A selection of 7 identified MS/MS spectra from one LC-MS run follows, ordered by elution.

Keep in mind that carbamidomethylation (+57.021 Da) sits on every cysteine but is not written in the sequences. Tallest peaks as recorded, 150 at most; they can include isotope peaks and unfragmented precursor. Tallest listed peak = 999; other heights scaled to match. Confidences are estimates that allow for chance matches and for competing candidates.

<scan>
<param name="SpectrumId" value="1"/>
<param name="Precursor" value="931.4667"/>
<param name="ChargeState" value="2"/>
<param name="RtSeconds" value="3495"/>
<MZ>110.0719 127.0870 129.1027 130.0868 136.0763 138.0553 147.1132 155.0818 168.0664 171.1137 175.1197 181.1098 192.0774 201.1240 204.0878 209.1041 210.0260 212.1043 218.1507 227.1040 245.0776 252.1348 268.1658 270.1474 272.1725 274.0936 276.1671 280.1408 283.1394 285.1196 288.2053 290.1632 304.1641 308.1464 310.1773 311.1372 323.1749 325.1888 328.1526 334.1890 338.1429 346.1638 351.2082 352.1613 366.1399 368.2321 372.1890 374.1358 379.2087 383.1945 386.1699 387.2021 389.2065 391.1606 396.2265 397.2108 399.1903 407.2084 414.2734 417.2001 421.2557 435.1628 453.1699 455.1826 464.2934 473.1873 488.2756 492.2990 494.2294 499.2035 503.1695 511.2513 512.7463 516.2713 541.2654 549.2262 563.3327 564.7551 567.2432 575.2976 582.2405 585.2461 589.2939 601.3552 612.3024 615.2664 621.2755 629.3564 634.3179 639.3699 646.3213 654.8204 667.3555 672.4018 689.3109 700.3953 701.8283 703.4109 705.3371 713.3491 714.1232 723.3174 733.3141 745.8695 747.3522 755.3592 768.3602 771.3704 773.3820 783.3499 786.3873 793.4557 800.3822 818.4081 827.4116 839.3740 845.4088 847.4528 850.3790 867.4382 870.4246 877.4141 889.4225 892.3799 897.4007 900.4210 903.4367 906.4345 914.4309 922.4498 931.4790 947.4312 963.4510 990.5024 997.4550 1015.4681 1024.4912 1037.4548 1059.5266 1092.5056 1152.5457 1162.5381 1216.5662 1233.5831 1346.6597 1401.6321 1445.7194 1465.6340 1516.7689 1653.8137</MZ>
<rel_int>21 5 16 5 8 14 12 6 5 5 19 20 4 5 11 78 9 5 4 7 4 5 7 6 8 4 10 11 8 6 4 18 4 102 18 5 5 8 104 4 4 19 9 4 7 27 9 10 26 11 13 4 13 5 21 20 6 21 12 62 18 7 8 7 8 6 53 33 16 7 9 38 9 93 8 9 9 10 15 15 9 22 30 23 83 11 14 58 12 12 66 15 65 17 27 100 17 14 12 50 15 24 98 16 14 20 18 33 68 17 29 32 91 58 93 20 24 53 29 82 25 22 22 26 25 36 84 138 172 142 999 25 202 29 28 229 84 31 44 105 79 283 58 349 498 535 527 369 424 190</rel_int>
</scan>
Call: HAHAVLAFTNSTTNSYK (98%)
Mass error: +3.8 ppm | Share of listed intensity explained: 50% | Organism: Toxoplasma gondii | Observed mass: 1860.919 Da
Identified fragments:
110.0719: immonium H
129.1027: y1-H2O
130.0868: y1-NH3
136.0763: immonium Y
147.1132: y1
171.1137: AV internal
181.1098: a2
209.1041: b2
280.1408: AHA internal
310.1773: y2
328.1526: b3-H2O
346.1638: b3
379.2087: AHAV internal
389.2065: a4
397.2108: y3
399.1903: b4-H2O
417.2001: b4
421.2557: HAVL internal
488.2756: a5
494.2294: y4-NH3
511.2513: y4
516.2713: b5
575.2976: b11(2+)
601.3552: a6
612.3024: y5
629.3564: b6
700.3953: b7
713.3491: y6
768.3602: b15-NH3(2+)
783.3499: y7-NH3
800.3822: y7
818.4081: y15-H2O(2+)
827.4116: y15(2+)
847.4528: b8
897.4007: y8-NH3
914.4309: y8
922.4498: precursor-H2O(2+)
997.4550: y9-H2O
1015.4681: y9
1162.5381: y10
1216.5662: y11-NH3
1233.5831: y11
1346.6597: y12
1445.7194: y13
1516.7689: y14
1653.8137: y15

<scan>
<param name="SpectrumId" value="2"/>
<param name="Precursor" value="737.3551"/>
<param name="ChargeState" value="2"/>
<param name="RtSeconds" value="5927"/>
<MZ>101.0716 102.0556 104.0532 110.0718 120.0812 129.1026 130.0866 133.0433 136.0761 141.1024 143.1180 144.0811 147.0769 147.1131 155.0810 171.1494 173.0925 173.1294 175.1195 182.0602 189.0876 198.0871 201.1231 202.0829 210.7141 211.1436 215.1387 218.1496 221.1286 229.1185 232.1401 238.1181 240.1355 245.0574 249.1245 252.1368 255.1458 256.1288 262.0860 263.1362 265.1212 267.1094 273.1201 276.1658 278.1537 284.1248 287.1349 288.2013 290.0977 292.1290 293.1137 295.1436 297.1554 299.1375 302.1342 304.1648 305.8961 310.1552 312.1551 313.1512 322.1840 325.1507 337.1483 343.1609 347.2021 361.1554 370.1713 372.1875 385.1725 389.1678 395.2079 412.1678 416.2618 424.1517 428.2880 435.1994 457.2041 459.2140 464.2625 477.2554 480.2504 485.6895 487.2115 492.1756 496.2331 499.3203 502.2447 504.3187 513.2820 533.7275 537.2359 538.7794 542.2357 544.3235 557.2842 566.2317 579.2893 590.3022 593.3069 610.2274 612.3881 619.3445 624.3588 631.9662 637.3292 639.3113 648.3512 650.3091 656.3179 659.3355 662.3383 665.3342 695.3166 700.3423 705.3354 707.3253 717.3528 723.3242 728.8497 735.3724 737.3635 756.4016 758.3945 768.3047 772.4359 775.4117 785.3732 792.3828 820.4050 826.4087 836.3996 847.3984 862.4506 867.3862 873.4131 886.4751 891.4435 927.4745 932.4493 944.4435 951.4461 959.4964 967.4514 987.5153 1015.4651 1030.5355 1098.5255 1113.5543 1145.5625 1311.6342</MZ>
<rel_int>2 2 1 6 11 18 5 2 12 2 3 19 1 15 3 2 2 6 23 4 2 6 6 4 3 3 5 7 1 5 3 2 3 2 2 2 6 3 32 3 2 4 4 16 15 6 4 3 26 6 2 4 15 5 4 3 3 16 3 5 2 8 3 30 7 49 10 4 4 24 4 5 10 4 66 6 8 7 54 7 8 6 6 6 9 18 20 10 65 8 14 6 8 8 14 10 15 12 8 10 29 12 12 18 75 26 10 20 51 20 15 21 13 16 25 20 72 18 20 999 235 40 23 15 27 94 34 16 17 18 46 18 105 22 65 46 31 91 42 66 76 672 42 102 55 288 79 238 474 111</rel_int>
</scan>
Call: M(+15.99)NVWGNHDLLMK (90%)
Mass error: +3.5 ppm | Share of listed intensity explained: 11% | Organism: Toxoplasma gondii | Observed mass: 1472.696 Da
Identified fragments:
104.0532: immonium M
110.0718: immonium H
129.1026: y1-H2O
130.0866: y1-NH3
147.1131: y1
198.0871: b2-CH4SO
245.0574: b2-NH3
262.0860: b2
278.1537: y2
297.1554: b3-CH4SO
361.1554: b3
504.3187: y4
533.7275: b9-NH3(2+)
542.2357: b9(2+)
557.2842: y9(2+)
619.3445: y5
728.8497: precursor-NH3(2+)
756.4016: y6
927.4745: y8
1113.5543: y9

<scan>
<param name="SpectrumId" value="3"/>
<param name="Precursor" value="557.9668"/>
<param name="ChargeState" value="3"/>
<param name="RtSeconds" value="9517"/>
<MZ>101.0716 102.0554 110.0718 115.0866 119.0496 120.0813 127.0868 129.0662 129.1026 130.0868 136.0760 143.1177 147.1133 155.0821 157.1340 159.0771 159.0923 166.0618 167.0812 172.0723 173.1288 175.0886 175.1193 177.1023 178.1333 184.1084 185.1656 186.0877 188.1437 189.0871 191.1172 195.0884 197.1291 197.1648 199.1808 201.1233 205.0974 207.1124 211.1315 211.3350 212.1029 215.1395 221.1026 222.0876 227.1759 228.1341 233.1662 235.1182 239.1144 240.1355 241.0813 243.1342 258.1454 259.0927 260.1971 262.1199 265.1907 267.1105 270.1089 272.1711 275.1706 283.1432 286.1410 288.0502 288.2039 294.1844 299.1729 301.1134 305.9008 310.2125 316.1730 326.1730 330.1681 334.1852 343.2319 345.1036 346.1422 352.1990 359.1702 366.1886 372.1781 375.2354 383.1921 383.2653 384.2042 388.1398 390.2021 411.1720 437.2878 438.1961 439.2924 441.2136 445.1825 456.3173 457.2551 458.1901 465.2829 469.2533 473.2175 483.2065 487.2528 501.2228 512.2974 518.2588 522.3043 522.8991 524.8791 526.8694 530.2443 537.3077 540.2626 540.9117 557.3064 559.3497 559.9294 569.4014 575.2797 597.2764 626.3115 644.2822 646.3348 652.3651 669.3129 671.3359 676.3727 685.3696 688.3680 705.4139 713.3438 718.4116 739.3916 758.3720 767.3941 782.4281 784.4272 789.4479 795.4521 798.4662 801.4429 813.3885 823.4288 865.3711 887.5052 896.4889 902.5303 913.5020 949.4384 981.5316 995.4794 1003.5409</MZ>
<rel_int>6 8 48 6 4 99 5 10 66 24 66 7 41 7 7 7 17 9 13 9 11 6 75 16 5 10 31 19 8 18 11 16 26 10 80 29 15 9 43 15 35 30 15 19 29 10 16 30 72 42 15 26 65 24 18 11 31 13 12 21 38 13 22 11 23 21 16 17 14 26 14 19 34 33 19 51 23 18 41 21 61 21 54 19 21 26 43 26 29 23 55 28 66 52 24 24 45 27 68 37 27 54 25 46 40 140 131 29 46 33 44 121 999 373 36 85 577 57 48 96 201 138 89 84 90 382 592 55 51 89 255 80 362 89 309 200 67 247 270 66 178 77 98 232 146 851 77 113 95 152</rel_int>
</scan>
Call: ASVLEEELLLGQDQK (99%)
Mass error: +3.5 ppm | Share of listed intensity explained: 21% | Organism: Toxoplasma gondii | Observed mass: 1670.879 Da
Identified fragments:
101.0716: immonium Q
102.0554: immonium E
129.1026: y1-H2O
130.0868: y1-NH3
147.1133: y1
159.0771: b2
240.1355: b3-H2O
258.1454: b3
275.1706: y2
299.1729: LGQ internal
301.1134: GQD internal
372.1781: LEE internal
390.2021: y3
501.2228: y4-NH3
518.2588: y4
575.2797: y5
671.3359: y6-NH3
688.3680: y6
758.3720: b7
784.4272: y7-NH3
801.4429: y7
Another precursor seems to contribute: SELVYFLSR, charge 2, m/z 557.30; its peaks: y1 175.1193, b3 330.1681, y3 375.2354, y4 522.3043, y5 685.3696

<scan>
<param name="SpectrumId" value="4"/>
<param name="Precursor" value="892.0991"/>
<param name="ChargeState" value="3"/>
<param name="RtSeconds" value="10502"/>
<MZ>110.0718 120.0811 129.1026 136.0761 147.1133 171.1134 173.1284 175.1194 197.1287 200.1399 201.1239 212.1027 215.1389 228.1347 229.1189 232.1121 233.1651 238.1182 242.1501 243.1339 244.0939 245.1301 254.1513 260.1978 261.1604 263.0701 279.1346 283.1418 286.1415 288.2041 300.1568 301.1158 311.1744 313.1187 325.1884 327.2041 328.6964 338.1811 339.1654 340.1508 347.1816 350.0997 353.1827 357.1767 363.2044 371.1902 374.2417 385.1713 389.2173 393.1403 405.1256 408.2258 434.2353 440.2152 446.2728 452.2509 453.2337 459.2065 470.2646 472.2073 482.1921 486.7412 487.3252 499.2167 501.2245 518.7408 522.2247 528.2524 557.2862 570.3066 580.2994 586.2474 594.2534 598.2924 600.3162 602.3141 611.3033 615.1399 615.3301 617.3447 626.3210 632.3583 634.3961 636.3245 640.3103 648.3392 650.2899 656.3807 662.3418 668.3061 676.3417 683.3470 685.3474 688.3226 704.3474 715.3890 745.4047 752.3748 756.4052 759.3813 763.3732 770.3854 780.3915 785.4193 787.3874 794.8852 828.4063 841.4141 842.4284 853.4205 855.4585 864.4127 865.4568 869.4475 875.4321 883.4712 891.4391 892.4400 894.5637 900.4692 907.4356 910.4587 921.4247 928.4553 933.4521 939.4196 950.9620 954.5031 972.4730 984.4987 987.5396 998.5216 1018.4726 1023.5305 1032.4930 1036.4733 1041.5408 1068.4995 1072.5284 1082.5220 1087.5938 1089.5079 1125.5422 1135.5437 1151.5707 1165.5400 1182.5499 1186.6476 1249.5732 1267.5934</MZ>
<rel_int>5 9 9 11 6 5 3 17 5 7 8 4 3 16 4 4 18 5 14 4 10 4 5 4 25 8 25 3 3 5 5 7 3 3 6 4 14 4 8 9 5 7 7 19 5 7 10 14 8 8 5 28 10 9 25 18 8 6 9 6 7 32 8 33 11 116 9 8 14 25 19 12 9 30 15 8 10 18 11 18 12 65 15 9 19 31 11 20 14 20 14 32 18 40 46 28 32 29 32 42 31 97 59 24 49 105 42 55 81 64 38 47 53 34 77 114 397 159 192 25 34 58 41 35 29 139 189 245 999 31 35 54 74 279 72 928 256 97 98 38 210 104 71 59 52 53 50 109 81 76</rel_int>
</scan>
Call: IFLGDHSLASPTGENVPCM(+15.99)WGTLR (99%)
Mass error: +2.8 ppm | Share of listed intensity explained: 50% | Observed mass: 2673.275 Da
Identified fragments:
110.0718: immonium H
120.0811: immonium F
175.1194: y1
233.1651: a2
261.1604: b2
286.1415: LGD internal
288.2041: y2
301.1158: GEN internal
311.1744: NVP internal
338.1811: HSL internal
357.1767: ASPT internal
374.2417: b3
385.1713: PTGE internal
405.1256: PCM(+15.99) internal
440.2152: ENVP internal
446.2728: y4
486.7412: y8-CH4SO(2+)
499.2167: PTGEN internal
518.7408: y8(2+)
615.3301: y5-NH3
632.3583: y5
683.3470: b6
704.3474: b14-H2O(2+)
715.3890: y6-CH4SO
752.3748: b7-H2O
770.3854: b7
865.4568: b8-H2O
883.4712: b8
939.4196: y7
954.5031: b9
972.4730: y8-CH4SO
1018.4726: y8-H2O
1023.5305: b10-H2O
1036.4733: y8
1041.5408: b10
1135.5437: y9
1249.5732: y10

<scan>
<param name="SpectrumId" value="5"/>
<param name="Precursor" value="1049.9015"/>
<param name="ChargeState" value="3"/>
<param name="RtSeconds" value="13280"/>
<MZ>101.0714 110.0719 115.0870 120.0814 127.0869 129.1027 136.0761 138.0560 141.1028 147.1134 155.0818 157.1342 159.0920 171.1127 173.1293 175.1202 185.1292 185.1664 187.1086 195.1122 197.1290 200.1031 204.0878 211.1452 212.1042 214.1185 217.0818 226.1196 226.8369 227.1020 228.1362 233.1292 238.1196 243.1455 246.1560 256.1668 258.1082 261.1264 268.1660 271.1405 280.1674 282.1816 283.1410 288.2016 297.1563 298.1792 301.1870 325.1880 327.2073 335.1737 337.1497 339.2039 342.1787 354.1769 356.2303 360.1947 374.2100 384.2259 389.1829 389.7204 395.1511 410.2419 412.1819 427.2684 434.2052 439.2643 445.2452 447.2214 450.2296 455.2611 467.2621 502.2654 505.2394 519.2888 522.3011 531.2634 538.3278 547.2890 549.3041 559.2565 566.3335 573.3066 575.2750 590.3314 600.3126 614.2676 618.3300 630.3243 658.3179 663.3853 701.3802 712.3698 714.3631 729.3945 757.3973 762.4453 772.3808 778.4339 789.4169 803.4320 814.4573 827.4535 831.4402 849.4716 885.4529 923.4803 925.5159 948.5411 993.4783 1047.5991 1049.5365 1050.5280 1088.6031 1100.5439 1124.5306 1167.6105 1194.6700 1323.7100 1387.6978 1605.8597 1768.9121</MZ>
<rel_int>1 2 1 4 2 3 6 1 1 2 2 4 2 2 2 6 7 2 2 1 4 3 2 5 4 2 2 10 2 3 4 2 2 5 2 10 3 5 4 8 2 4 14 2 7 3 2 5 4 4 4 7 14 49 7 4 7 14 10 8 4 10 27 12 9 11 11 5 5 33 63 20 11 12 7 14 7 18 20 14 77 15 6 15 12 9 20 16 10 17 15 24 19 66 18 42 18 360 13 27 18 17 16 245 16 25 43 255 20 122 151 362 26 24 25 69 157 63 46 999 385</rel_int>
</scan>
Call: ALAAGAYPVPQQLVYPGQEFVVAPGGAIHAR (90%)
Mass error: +5.1 ppm | Share of listed intensity explained: 73% | Organism: Toxoplasma gondii | Observed mass: 3146.683 Da
Identified fragments:
101.0714: immonium Q
110.0719: immonium H
120.0814: immonium F
127.0869: PG-CO internal
136.0761: immonium Y
155.0818: PG internal
157.1342: a2
171.1127: VA internal
175.1202: y1
185.1292: b2
197.1290: PV internal
200.1031: AAG internal
212.1042: PGG internal
226.1196: PQ internal
233.1292: YP-CO internal
246.1560: y2
256.1668: b3
258.1082: QE internal
261.1264: YP internal
268.1660: VAP internal
271.1405: AAGA internal
283.1410: PGQ internal
325.1880: VPQ internal
327.2073: b4
354.1769: PQQ internal
356.2303: a5
360.1947: YPV internal
384.2259: b5
389.1829: GAYP internal
389.7204: y8(2+)
412.1819: PGQE internal
427.2684: a6
455.2611: b6
467.2621: PQQL internal
559.2565: PGQEF internal
566.3335: PQQLV internal
590.3314: a7
600.3126: b7-H2O
618.3300: b7
658.3179: PGQEFV internal
663.3853: PVPQQL internal
729.3945: PQQLVY internal
778.4339: y8
803.4320: y16(2+)
814.4573: b9
849.4716: y9
948.5411: y10
1047.5991: y11
1167.6105: b12
1194.6700: y12
1323.7100: y13
1605.8597: y16
1768.9121: y17

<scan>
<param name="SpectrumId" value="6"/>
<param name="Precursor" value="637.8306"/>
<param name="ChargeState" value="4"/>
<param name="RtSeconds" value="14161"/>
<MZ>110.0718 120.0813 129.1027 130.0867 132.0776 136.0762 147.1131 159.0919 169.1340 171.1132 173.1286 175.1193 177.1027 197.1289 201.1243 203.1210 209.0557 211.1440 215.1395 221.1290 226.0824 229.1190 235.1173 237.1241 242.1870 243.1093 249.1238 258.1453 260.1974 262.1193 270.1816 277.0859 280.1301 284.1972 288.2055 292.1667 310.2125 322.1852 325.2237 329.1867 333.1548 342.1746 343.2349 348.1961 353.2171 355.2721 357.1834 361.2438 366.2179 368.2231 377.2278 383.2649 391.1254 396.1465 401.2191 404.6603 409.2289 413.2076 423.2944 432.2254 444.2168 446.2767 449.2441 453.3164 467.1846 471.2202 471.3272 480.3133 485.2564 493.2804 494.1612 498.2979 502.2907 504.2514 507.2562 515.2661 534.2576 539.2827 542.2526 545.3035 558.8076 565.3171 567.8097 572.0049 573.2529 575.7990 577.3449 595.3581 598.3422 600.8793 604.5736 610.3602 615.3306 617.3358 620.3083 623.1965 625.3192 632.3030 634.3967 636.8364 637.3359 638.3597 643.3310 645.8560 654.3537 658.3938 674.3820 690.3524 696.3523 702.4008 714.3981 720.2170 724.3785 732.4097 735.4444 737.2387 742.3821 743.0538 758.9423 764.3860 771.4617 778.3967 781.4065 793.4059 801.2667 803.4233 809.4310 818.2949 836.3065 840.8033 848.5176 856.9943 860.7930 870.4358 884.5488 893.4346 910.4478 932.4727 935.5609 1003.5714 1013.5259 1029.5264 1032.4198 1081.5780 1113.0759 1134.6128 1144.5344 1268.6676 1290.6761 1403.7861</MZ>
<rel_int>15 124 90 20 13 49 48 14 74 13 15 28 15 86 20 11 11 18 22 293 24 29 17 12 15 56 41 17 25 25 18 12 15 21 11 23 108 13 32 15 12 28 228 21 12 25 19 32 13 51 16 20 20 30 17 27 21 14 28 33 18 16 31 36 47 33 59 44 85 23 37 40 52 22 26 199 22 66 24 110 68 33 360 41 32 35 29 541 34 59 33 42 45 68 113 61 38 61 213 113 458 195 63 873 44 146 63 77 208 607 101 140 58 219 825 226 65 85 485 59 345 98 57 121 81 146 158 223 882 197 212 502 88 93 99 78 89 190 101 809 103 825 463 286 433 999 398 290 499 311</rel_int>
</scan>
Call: SSGDM(+15.99)ENVPVLLGVMGTLHPHTLK (99%)
Mass error: +4.2 ppm | Share of listed intensity explained: 49% | Organism: Toxoplasma gondii | Observed mass: 2547.293 Da
Identified fragments:
110.0718: immonium H
129.1027: y1-H2O
130.0867: y1-NH3
147.1131: y1
169.1340: VP-CO internal
171.1132: LG internal
197.1289: VP internal
215.1395: TL internal
235.1173: HP internal
242.1870: y2-H2O
260.1974: y2
270.1816: LGV internal
277.0859: M(+15.99)E internal
284.1972: LLG internal
310.2125: PVL internal
343.2349: y3-H2O
361.2438: y3
383.2649: VLLG internal
401.2191: LGVM internal
423.2944: PVLL internal
493.2804: y9-H2O(2+)
494.1612: b5
498.2979: y4
502.2907: y9(2+)
558.8076: y10-H2O(2+)
567.8097: y10(2+)
577.3449: y5-H2O
595.3581: y5
617.3358: y11(2+)
623.1965: b6
645.8560: y12(2+)
702.4008: y13(2+)
714.3981: y6-H2O
720.2170: b7-NH3
732.4097: y6
737.2387: b7
758.9423: y14(2+)
818.2949: b8-H2O
836.3065: b8
856.9943: y16(2+)
1003.5714: y9
1032.4198: b10
1134.6128: y10
1290.6761: y12
1403.7861: y13
Another precursor seems to contribute: TKTDVLILPEEVEWIK, charge 3, m/z 638.36; its peaks: y3 446.2767, b7 771.4617, b8 884.5488, y7 932.4727, y8 1029.5264

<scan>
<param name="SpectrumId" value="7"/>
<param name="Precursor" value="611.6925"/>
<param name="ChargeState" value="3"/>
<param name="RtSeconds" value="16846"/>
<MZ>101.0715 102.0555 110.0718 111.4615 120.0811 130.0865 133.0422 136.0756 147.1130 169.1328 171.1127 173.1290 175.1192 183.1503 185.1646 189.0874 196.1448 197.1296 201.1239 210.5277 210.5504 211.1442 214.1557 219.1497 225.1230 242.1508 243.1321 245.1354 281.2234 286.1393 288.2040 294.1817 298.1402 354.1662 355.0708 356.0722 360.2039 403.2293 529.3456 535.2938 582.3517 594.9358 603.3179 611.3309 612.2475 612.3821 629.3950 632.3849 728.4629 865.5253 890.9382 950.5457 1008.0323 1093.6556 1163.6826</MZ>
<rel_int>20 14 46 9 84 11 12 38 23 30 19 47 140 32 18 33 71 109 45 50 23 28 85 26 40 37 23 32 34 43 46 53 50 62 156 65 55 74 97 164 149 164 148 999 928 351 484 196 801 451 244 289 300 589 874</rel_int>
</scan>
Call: QIESIVANLHVLILDR (90%)
Mass error: +2.0 ppm | Share of listed intensity explained: 41% | Organism: Toxoplasma gondii | Observed mass: 1832.056 Da
Identified fragments:
101.0715: a1
102.0555: immonium E
110.0718: immonium H
171.1127: VA internal
173.1290: SI-CO internal
175.1192: y1
201.1239: SI internal
214.1557: a2
225.1230: b2-NH3
242.1508: b2
243.1321: IE internal
354.1662: b3-NH3
403.2293: y3
582.3517: y10(2+)
629.3950: y5
728.4629: y6
865.5253: y7
950.5457: b9-H2O
1163.6826: y10

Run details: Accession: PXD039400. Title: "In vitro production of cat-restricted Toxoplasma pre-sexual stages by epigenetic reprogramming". The study covers Homo sapiens and Toxoplasma gondii RH. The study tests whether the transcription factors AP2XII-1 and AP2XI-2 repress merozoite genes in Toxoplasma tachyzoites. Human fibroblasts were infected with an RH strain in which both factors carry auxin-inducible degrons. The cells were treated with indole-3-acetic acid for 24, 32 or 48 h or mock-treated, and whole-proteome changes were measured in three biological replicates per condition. Experimental condition: strain: RH AP2XII-1 mAID / AP2XI-2 mAID; material: infected human foreskin fibroblast cells; genotype: AP2XII-1 and AP2XI-2 conditional double knockdown (auxin-inducible degron); treatment: indole-3-acetic acid (AP2 depletion); time: 48 h; medium: DMEM with 10% fetal bovine serum. Enzyme used for proteolysis: trypsin. Acquisition was done on Q Exactive HF.